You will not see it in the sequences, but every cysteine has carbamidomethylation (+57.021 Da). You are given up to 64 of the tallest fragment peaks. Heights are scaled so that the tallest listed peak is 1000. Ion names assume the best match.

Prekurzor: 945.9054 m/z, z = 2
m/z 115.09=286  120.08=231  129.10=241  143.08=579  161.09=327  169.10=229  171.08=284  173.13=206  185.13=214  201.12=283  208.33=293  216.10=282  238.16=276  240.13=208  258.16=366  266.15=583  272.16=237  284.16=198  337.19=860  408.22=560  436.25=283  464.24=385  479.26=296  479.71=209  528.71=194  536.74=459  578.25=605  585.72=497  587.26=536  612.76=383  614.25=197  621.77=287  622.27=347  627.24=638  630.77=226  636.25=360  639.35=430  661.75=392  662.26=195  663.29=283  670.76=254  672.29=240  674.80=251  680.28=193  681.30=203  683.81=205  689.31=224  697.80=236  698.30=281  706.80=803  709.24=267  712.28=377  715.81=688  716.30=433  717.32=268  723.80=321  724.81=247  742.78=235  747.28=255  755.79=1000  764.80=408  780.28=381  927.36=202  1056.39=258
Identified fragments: 161.09 y2 +AA; 258.16 b2 +TR; 709.24 b5 +S(+79.97)HM(+15.99); 780.28 b6 +A; 927.36 b7 +F; 1056.39 b8 +E; 528.71 b8^2+; 585.72 b9^2+ +N; 636.25 b10^2+ +T; 143.08 y2-H2O; 464.24 b4-H3PO4; 479.71 b8-H3PO4^2+; 536.74 b9-H3PO4^2+; 587.26 b10-H3PO4^2+; 627.24 b10-H2O^2+; 630.77 b11-H3PO4^2+; 670.76 b11-H2O^2+; 681.30 b12-H3PO4^2+; 724.81 b13-H3PO4^2+; 764.80 b13-H2O^2+; 272.16 internal SIA; 120.08 F immonium
Call: TRS(+79.97)HM(+15.99)AFENTSTSIAAA [fairly high]; alternatively T(+79.97)RSHM(+15.99)AFENTSTSIAAA [very low]
PTMs: phosphorylation on S3 and oxidation on M5 | Elemental formula: C74H120N23O31PS | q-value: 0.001 | From protein: UTP--glucose-1-phosphate uridylyltransferase (NCU02797, Q7SEL5) | Protein positions: 30-46 | Observed mass: 1889.796 Da

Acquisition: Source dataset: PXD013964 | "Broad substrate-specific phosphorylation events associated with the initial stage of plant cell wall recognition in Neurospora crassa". The sample under study is from Neurospora crassa. The sample was digested using trypsin. The data come from Q Exactive.